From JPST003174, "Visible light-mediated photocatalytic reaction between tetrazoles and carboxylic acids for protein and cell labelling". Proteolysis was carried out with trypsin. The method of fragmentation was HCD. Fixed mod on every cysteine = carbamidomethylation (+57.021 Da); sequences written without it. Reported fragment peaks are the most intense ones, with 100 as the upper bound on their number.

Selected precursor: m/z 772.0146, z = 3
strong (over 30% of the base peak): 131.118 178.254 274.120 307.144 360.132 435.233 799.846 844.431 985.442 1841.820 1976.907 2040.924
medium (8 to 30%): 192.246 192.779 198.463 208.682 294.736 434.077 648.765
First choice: ICAGASGVSSCM(+15.99)GDSGGPLVCKK
Certainty: 55%
Competing matches: ICAGASGVSSCMGDSGGP(+15.99)LVCKK 5%
Observed mass: 2313.022 Da
Peaks accounted for for the leading candidate: y21 = 2040.924, b2 = 274.120, y18 = 1841.820, y21-CH4SO = 1976.907, y20 2+ = 985.442, y3 = 435.233, y15 2+ = 799.846, internal CAGA = 360.132